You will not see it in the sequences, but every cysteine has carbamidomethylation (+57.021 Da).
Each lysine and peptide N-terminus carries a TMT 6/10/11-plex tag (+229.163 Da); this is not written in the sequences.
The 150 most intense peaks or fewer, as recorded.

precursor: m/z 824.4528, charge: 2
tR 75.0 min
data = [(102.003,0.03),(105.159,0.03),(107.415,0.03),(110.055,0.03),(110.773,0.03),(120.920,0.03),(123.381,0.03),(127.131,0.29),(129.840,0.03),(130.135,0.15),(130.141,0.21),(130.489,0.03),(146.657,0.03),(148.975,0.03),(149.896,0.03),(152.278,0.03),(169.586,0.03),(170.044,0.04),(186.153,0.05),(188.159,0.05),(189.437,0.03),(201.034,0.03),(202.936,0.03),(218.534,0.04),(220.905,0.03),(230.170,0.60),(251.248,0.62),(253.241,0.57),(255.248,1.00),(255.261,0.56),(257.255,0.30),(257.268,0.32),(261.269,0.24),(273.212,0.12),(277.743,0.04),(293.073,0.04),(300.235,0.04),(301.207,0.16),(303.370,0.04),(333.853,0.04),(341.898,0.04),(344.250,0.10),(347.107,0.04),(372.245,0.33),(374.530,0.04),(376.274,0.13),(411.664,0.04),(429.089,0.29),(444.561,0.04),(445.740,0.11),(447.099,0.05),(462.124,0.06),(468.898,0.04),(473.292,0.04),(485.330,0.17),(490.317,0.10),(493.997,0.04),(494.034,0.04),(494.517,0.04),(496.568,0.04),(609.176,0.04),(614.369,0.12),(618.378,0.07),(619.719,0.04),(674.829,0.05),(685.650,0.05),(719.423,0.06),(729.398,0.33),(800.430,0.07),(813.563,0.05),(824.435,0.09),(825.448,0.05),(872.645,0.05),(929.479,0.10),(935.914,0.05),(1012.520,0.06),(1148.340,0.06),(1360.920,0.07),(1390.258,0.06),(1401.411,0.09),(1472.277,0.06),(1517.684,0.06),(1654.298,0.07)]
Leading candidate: AAIEDAETQNK
Est. probability: 99%
Modifications: only the fixed ones; Chemical formula: C64[13C]8H120N16[15N]2O25; Explained intensity: 33%; Bonds covered: 10 of 10; Order not shown by the fragments: none
Labelled peaks:
reporter ion	127.131
reporter ion	130.135
reporter ion	130.141
whole tag	230.170
a1	273.212
b1	301.207
a2	344.250
b2	372.245
y1	376.274
y2-NH3	473.292
b3	485.330
y2	490.317
b4	614.369
y3	618.378
y4	719.423
b5	729.398
b6	800.430
b7	929.479
b8-H2O	1012.520

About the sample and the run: Taxonomy: Cyprinodon variegatus. The sample was digested using trypsin. The spectra were recorded on LTQ Orbitrap Elite.